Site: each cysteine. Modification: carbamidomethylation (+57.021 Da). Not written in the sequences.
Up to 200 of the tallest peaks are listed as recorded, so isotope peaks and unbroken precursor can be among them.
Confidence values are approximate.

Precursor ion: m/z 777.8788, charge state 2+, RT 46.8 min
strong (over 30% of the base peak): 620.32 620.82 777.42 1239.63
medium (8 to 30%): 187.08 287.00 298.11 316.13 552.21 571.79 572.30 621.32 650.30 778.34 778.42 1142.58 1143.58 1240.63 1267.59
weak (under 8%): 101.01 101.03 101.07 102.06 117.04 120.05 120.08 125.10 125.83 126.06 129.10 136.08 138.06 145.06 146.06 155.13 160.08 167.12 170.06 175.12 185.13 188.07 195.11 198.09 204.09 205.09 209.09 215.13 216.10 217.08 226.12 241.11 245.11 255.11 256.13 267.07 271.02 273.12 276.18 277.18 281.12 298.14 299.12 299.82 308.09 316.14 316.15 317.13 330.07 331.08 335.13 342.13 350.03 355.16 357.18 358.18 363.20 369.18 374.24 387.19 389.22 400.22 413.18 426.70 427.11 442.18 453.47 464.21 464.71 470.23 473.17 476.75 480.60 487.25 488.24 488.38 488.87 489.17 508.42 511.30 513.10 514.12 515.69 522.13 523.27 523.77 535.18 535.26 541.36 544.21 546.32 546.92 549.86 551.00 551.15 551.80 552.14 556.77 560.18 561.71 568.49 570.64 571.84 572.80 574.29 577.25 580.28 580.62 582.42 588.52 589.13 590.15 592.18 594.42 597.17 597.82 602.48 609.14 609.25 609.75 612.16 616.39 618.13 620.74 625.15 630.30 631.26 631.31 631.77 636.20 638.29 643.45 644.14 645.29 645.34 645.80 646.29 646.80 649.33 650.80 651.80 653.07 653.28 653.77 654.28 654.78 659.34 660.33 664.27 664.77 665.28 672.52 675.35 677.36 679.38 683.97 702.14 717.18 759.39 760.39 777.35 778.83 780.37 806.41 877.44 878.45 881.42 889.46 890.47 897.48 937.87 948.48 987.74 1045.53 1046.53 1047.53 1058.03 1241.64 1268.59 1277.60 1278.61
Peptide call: (+43.01)-GSQPPPAAESQSSLR (99%)
Mods: carbamylation on the N-terminus
Chemical formula: C63H103N21O25
Theoretical neutral mass: 1553.7434 Da
Protein match: Band 4.1-like protein 2 (EPB41L2, O43491)
Location: 46-60
Matched peaks:
620.32: y12(2+)
620.82: y12(2+)+i
1239.63: y12
571.79: y11(2+)
1142.58: y11
1240.63: y12+i
298.11: b3-H2O
621.32: y12(2+)+2i
572.30: y11(2+)+i
316.13: b3
1143.58: y11+i
1045.53: y10
101.03: b1
523.27: y10(2+)
413.18: b4
1046.53: y10+i
523.77: y10(2+)+i
216.10: internal SQ
877.44: y8
198.09: internal SQ-H2O
1241.64: y12+2i
363.20: internal PPPA
188.07: b2
170.06: b2-H2O
369.18: internal PAAE
101.07: imm. Q
572.80: y11(2+)+2i
677.36: y6
175.12: y1
167.12: internal PP-CO
195.11: internal PP
226.12: internal QP
878.45: y8+i
675.35: y13-H2O(2+)
806.41: y7
1047.53: y10+2i
660.33: y6-NH3
948.48: y9
299.12: b3-H2O+i
217.08: internal ES
317.13: b3+i
102.06: imm. E

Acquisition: This sample is of Homo sapiens origin. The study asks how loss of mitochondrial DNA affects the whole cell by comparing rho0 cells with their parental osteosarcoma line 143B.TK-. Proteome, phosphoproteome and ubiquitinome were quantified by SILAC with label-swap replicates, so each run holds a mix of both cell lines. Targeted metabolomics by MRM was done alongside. Sample conditions: material: cells; strain: 143B.TK- and its rho0 derivative (mixed); method: SILAC labelling, Q Exactive; silac mix: rho0 cells versus parental 143B.TK- cells. Proteolysis: trypsin. Fragmentation type: HCD.